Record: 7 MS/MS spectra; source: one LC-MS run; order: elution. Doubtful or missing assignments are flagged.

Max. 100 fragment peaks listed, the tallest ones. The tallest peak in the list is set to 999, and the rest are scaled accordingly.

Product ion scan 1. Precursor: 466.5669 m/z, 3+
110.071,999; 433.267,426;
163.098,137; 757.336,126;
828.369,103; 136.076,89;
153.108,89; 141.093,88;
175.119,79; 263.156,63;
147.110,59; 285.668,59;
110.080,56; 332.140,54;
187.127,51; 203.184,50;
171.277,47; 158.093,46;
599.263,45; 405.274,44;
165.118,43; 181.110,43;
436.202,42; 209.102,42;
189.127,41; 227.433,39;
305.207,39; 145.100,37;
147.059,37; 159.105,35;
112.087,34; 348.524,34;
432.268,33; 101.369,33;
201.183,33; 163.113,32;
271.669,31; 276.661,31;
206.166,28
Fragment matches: 175.119 is y1 +R; 436.202 is y3 +SC(+71.04); 599.263 is y4 +Y; 757.336 is y6 +GT; 828.369 is y7 +A; 433.267 is b1 +(+304.21)-Q; 285.668 is b2²⁺ +H; 158.093 is y1-NH3; 332.140 is y2-NH3; 276.661 is b2-H2O²⁺; 405.274 is a1; 181.110 is int. HA-CO; 209.102 is int. HA; 110.071 is imm(H); 112.087 is imm(R-NH3); 136.076 is imm(Y)
Top hit: (+304.21)-QHAGTYSC(+71.04)R, probability 0.75

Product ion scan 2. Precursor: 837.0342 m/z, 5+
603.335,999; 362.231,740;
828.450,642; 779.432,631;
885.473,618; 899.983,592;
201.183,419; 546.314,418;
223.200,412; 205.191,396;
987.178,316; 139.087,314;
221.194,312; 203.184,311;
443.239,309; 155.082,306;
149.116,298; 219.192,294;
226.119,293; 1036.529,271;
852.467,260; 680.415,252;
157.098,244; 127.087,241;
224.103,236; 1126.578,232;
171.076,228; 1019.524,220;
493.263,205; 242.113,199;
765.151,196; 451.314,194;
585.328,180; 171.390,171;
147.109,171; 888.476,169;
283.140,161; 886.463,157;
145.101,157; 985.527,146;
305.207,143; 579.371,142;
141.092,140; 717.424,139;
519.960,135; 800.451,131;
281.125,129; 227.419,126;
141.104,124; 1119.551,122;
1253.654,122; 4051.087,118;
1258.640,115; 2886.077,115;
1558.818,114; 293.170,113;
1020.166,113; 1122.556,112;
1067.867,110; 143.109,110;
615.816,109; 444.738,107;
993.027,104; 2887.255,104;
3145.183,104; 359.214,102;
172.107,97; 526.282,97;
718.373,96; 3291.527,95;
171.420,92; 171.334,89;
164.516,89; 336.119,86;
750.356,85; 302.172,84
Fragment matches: nothing assigned
Top hit: no peptide assigned

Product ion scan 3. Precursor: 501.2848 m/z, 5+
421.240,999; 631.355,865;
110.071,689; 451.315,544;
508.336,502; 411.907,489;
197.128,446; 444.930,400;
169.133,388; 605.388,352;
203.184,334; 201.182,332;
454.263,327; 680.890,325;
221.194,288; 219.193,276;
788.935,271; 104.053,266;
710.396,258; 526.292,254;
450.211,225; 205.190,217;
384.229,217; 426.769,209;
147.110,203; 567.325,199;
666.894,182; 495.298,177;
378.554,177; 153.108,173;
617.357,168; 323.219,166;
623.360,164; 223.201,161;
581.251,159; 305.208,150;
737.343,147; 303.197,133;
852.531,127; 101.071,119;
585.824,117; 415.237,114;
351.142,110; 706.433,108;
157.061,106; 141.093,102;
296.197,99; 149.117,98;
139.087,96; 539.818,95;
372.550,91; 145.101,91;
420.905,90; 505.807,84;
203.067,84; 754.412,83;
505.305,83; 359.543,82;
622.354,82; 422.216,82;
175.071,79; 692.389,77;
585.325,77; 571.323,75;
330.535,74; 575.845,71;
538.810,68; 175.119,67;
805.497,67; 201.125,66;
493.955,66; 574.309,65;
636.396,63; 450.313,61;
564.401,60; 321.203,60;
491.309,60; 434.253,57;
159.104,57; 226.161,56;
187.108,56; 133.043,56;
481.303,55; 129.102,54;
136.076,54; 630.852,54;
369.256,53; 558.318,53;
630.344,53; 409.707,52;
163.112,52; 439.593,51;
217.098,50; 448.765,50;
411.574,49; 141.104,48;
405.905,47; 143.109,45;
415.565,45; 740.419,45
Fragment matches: 451.315 is y1 +K(+304.21); 226.161 is y1²⁺; 508.336 is y2 +G; 623.360 is y3 +N(+0.98); 710.396 is y4 +S; 369.256 is b1²⁺ +(+304.21)-K(+304.21); 852.531 is b2 +D; 426.769 is b2²⁺; 495.298 is b3²⁺ +H; 330.535 is b3³⁺; 538.810 is b4²⁺ +S; 359.543 is b4³⁺; 567.325 is b5²⁺ +G; 378.554 is b5³⁺; 631.355 is b6²⁺ +Q; 421.240 is b6³⁺; 680.890 is b7²⁺ +V; 454.263 is b7³⁺; 754.412 is b8²⁺ +F; 491.309 is y2-NH3; 692.389 is y4-H2O; 558.318 is b5-H2O²⁺; 622.354 is b6-H2O²⁺; 788.935 is b9-H2O²⁺; 101.071 is imm(Q); 110.071 is imm(H); 305.208 is tag ion
Top hit: (+304.21)-K(+304.21)DHSGQVFSVVSN(+0.98)GK(+304.21), probability 0.90
Backbone bonds with an ion: 12 of 14
Species: Capra hircus

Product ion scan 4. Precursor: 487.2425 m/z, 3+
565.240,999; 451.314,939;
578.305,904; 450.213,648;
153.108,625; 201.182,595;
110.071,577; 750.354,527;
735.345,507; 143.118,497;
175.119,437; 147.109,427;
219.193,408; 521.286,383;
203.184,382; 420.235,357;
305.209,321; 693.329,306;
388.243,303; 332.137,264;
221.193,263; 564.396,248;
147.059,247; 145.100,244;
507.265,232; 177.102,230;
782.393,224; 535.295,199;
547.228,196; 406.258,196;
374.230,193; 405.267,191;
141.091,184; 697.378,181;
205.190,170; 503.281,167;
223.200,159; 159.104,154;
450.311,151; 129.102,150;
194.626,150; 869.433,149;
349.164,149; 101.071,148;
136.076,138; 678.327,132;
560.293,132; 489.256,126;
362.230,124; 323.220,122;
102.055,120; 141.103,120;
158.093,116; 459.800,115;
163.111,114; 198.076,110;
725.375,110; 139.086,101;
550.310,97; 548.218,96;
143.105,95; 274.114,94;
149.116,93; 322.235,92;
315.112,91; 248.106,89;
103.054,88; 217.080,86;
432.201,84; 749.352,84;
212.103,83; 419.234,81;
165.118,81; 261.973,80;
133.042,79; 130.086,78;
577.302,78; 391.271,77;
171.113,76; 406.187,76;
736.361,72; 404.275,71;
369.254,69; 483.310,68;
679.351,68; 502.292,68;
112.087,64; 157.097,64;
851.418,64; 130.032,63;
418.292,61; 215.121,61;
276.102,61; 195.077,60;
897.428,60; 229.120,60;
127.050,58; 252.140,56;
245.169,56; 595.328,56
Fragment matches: 175.119 is y1 +R; 349.164 is y2 +C(+71.04); 450.213 is y3 +T; 565.240 is y4 +D; 678.327 is y5 +I; 735.345 is y6 +G; 406.258 is b1 +(+304.21)-T; 521.286 is b2 +D; 578.305 is b3 +G; 725.375 is b4 +F; 782.393 is b5 +G; 158.093 is y1-NH3; 332.137 is y2-NH3; 432.201 is y3-H2O; 547.228 is y4-H2O; 548.218 is y4-NH3; 274.114 is y4-H2O²⁺; 503.281 is b2-H2O; 560.293 is b3-H2O; 550.310 is a3; 697.378 is a4; 112.087 is imm(R-NH3)
Top hit: (+304.21)-TDGFGIDTC(+71.04)R, probability 0.90
Backbone bonds with an ion: 9 of 9

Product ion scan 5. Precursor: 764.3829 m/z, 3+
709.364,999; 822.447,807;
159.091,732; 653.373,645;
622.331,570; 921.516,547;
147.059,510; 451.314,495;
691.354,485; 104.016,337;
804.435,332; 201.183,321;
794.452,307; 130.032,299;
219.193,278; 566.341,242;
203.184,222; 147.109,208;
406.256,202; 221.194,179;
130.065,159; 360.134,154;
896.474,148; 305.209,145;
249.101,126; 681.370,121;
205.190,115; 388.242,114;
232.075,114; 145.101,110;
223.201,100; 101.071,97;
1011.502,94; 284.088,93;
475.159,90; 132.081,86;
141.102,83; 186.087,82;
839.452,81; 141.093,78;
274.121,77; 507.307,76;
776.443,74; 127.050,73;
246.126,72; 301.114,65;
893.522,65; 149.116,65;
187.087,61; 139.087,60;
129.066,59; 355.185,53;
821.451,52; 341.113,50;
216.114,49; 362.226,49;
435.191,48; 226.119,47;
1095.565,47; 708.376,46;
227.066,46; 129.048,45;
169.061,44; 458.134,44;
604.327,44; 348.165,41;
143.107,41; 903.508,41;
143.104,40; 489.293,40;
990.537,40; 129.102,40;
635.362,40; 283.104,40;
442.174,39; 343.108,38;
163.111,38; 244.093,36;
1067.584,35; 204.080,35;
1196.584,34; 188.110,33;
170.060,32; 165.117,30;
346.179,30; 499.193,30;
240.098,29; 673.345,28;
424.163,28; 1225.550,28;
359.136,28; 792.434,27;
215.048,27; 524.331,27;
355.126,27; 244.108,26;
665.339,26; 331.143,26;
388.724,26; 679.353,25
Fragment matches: 451.314 is y1 +K(+304.21); 566.341 is y2 +D; 653.373 is y3 +S; 839.452 is y4 +W; 896.474 is y5 +G; 1011.502 is y6 +D; 1196.584 is y8 +GQ; 406.256 is b1 +(+304.21)-T; 507.307 is b2 +T; 622.331 is b3 +D; 709.364 is b4 +S; 822.447 is b5 +I; 921.516 is b6 +V; 1095.565 is b7 +C(+71.04); 635.362 is y3-H2O; 489.293 is b2-H2O; 604.327 is b3-H2O; 691.354 is b4-H2O; 804.435 is b5-H2O; 903.508 is b6-H2O; 681.370 is a4; 794.452 is a5; 893.522 is a6; 186.087 is int. GQ; 204.080 is int. C(+71.04)G-CO; 216.114 is int. GW-CO; 232.075 is int. C(+71.04)G; 244.093 is int. QD; 244.108 is int. GW; 246.126 is int. VC(+71.04)-CO; 274.121 is int. VC(+71.04); 301.114 is int. GQD; 331.143 is int. VC(+71.04)G; 359.136 is int. DGW; 360.134 is int. C(+71.04)GQ; 475.159 is int. C(+71.04)GQD; 101.071 is imm(Q); 159.091 is imm(W); 305.209 is tag ion
Top hit: (+304.21)-TTDSIVC(+71.04)GQDGWSDK(+304.21), probability 0.90
Backbone bonds with an ion: 13 of 14
Species: Capra hircus

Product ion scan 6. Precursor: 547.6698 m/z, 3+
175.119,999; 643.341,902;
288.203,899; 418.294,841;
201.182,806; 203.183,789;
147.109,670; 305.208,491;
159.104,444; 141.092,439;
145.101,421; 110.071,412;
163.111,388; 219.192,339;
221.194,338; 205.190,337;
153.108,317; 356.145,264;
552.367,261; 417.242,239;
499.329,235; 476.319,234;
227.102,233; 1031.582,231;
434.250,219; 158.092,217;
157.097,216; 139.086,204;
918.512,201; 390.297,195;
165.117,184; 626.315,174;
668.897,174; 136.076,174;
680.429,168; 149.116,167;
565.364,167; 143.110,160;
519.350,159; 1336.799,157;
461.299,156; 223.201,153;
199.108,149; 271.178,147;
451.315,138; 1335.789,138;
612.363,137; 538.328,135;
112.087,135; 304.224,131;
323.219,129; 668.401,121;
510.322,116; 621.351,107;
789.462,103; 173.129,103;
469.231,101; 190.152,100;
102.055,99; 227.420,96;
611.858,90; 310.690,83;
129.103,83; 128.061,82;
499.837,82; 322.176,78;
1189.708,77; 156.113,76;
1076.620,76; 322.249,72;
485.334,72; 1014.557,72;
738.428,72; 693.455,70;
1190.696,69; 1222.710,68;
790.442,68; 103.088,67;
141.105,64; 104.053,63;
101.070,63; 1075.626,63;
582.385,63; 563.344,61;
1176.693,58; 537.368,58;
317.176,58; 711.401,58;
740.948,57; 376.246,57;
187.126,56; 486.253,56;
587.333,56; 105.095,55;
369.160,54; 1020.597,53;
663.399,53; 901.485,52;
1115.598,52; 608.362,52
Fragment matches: 175.119 is y1 +R; 288.203 is y2 +L; 417.242 is y3 +E; 643.341 is y5 +PE; 322.176 is y5²⁺; 1075.626 is y6 +K(+304.21); 538.328 is y6²⁺; 1222.710 is y7 +F; 611.858 is y7²⁺; 418.294 is b1 +(+304.21)-I; 565.364 is b2 +F; 499.329 is b3²⁺ +K(+304.21); 158.092 is y1-NH3; 271.178 is y2-NH3; 626.315 is y5-NH3; 1335.789 is b6-NH3; 668.401 is b6-NH3²⁺; 390.297 is a1; 537.368 is a2; 356.145 is int. PEE; 469.231 is int. PEEL; 102.055 is imm(E); 112.087 is imm(R-NH3); 612.363 is y7²⁺+i; 668.897 is b6-NH3²⁺+i; 1336.799 is b6-NH3+i
Top hit: (+304.21)-IFK(+304.21)PEELR picked at isotope +1, probability 0.98
Backbone bonds with an ion: 6 of 7

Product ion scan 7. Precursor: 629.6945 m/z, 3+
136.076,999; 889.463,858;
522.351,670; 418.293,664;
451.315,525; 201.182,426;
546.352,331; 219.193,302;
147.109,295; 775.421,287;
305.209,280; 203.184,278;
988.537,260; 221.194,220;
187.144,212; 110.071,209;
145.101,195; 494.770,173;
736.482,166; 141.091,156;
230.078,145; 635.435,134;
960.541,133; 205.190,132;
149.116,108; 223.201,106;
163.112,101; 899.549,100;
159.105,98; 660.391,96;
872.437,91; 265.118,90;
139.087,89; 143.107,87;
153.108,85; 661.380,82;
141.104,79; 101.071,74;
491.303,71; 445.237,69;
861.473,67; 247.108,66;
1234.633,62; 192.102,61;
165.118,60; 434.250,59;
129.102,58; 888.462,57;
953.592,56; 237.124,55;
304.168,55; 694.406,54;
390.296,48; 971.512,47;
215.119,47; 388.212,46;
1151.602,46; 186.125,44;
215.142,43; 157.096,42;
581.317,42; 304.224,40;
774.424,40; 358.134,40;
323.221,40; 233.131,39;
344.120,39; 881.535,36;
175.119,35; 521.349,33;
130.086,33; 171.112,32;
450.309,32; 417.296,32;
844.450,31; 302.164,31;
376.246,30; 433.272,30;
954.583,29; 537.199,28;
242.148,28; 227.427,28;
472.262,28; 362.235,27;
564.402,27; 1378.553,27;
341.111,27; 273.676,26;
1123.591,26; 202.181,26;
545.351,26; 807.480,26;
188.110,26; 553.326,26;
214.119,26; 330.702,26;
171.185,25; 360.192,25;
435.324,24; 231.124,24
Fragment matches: 451.315 is y1 +K(+304.21); 522.351 is y2 +A; 635.435 is y3 +I; 736.482 is y4 +T; 899.549 is y5 +Y; 418.293 is b1 +(+304.21)-L; 546.352 is b2 +Q; 660.391 is b3 +N; 775.421 is b4 +N(+0.98); 889.463 is b5 +N; 988.537 is b6 +V; 1151.602 is b7 +Y; 881.535 is y5-H2O; 872.437 is b5-NH3; 971.512 is b6-NH3; 1234.633 is b8-H2O; 390.296 is a1; 861.473 is a5; 960.541 is a6; 1123.591 is a7; 214.119 is int. NV; 237.124 is int. YT-CO; 247.108 is int. YT-H2O; 265.118 is int. YT; 344.120 is int. NN(+0.98)N; 358.134 is int. QNN(+0.98); 101.071 is imm(Q); 136.076 is imm(Y); 305.209 is tag ion
Top hit: (+304.21)-LQNN(+0.98)NVYTIAK(+304.21), probability 0.75; or (+304.21)-LQN(+0.98)NNVYTIAK(+304.21), probability 0.20
The peaks do not settle the modification site.

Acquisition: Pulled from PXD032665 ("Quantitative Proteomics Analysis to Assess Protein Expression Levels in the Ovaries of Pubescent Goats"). Sampled organism(s): Capra hircus. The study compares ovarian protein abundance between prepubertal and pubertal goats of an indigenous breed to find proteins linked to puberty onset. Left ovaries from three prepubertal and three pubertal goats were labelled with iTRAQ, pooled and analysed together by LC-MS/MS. Experimental condition: strain: Anhui white goat; material: ovary; itraq mix: prepubertal and pubertal ovaries. The proteins were cleaved with trypsin. Spectrometer: Q Exactive HF.